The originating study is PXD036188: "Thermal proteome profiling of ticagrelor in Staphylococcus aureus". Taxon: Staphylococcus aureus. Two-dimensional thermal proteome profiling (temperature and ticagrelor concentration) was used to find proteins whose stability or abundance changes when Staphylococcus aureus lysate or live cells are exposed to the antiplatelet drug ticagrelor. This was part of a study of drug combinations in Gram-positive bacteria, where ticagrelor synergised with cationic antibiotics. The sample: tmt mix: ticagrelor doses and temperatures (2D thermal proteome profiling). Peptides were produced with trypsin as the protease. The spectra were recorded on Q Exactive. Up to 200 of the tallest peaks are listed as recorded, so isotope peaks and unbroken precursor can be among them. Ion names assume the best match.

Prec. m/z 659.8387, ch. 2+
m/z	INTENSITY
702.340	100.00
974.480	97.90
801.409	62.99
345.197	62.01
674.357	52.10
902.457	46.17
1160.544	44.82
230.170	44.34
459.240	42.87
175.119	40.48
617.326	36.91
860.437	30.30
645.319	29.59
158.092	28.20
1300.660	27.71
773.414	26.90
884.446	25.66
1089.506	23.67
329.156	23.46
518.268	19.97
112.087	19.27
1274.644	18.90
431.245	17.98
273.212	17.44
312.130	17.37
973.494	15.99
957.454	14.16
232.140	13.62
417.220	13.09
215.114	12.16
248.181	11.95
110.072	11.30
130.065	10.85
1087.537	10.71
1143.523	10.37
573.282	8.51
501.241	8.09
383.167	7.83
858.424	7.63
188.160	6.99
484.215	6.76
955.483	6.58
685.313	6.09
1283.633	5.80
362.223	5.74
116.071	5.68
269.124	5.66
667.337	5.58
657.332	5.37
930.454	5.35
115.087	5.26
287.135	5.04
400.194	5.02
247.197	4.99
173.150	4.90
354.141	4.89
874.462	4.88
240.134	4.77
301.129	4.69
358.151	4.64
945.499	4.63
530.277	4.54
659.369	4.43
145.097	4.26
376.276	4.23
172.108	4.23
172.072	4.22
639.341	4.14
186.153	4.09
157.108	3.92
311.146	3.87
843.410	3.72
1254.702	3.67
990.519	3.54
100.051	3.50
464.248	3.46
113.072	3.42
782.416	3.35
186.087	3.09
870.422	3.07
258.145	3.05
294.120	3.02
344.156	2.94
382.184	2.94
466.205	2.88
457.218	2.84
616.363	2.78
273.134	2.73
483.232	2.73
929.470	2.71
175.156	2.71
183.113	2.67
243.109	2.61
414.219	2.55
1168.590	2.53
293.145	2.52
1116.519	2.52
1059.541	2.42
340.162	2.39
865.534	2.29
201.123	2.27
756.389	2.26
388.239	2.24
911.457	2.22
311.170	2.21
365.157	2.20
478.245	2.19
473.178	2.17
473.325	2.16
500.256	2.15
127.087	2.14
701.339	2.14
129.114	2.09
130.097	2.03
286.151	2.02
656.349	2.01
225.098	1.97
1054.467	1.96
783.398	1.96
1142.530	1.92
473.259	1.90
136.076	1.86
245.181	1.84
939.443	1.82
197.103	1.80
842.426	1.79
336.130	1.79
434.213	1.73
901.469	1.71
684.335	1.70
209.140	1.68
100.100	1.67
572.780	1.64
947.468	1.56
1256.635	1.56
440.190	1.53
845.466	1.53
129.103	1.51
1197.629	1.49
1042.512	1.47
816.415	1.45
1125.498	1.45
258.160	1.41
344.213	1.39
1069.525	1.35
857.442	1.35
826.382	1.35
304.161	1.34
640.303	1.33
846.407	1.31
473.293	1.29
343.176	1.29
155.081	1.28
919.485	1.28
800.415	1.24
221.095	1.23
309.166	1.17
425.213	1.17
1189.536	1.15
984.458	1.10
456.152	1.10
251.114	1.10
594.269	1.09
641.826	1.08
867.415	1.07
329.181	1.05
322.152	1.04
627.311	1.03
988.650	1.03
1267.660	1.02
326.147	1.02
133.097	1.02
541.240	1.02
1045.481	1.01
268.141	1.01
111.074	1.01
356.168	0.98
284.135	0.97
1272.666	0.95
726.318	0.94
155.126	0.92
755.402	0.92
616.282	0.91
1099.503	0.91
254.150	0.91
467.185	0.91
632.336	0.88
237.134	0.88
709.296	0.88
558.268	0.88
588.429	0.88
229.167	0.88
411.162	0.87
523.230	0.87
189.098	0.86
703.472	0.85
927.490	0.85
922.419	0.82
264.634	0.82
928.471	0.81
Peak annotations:
175.119	y1
232.140	y2
417.220	y4
518.268	y5
674.357	y7
860.437	y8
974.480	y9
345.197	b1
459.240	b2
645.319	b3
702.340	b4
801.409	b5
902.457	b6
973.494	b7
1087.537	b8
157.108	y1-H2O
158.092	y1-NH3
215.114	y2-NH3
329.156	y3-NH3
400.194	y4-NH3
500.256	y5-H2O
501.241	y5-NH3
656.349	y7-H2O
657.332	y7-NH3
842.426	y8-H2O
843.410	y8-NH3
957.454	y9-NH3
627.311	b3-H2O
684.335	b4-H2O
685.313	b4-NH3
783.398	b5-H2O
884.446	b6-H2O
955.483	b7-H2O
1069.525	b8-H2O
431.245	a2
773.414	a5
874.462	a6
945.499	a7
1059.541	a8
172.072	int(NG)
183.113	int(VT-H2O)
186.087	int(AN)
201.123	int(VT)
240.134	int(GVT-H2O)
243.109	int(ANG)
258.145	int(GVT)
269.124	int(TAN-H2O)
273.134	int(NW-CO)
287.135	int(TAN)
301.129	int(NW)
329.181	int(GVTA)
343.176	int(WGV)
344.156	int(TANG)
358.151	int(NWG)
457.218	int(NWGV)
112.087	immonium R-NH3
129.114	immonium R
230.170	whole tag
Assignment: [TMT6plex]-DNWGVTANGR
Estimated probability: 99%
Explained intensity: 65%; Cleavages seen: 9 of 9; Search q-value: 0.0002; Neutral mass: 1317.663 Da